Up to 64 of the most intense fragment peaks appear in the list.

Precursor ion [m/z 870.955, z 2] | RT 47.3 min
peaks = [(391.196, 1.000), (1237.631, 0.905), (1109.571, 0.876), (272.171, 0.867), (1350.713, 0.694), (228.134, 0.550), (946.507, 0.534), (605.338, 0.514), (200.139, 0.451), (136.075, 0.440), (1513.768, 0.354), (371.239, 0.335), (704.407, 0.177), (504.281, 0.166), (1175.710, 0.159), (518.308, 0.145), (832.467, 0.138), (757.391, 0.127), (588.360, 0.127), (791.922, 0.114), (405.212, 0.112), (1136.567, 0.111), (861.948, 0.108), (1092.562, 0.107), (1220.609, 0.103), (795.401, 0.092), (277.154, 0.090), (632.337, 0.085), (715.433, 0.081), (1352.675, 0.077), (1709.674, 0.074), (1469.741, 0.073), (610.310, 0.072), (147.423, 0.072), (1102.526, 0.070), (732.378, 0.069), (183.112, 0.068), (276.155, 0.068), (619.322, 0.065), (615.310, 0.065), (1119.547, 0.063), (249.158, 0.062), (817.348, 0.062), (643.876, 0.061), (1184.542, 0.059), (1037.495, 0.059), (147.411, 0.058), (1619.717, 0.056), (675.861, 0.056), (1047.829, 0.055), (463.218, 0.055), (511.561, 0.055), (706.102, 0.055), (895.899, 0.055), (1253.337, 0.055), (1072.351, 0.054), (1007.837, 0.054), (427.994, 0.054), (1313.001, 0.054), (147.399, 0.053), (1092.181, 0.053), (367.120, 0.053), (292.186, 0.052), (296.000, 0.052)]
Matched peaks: 272.171 -> y(2) +PR | 371.239 -> y(3) +V | 518.308 -> y(4) +F | 605.338 -> y(5) +S | 704.407 -> y(6) +V | 832.467 -> y(7) +Q | 946.507 -> y(8) +N | 1109.571 -> y(9) +Y | 1237.631 -> y(10) +Q | 619.322 -> y(10)++ | 1350.713 -> y(11) +L | 675.861 -> y(11)++ | 1513.768 -> y(12) +Y | 757.391 -> y(12)++ | 228.134 -> b(2) +NL | 391.196 -> b(3) +Y | 504.281 -> b(4) +L | 632.337 -> b(5) +Q | 795.401 -> b(6) +Y | 1037.495 -> b(8) +NQ | 1136.567 -> b(9) +V | 1469.741 -> b(12) +SFV | 1220.609 -> y(10)-NH3 | 610.310 -> y(10)-H2O++ | 615.310 -> b(5)-NH3 | 1119.547 -> b(9)-NH3 | 200.139 -> a(2) | 861.948 -> parent-H2O++ | 249.158 -> LY-CO internal | 277.154 -> LY internal | 405.212 -> YLQ internal | 136.075 -> immonium Y
Top candidate: NLYLQYNQVSFVPR
Probability: 0.99
Modifications: none; Matched intensity: 81%; Bonds covered: 11 of 13; Order not shown by the fragments: N1-L2, P13-R14

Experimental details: Experimental condition: run type: standard. The method of fragmentation was HCD. Sample: chemically synthesised peptides.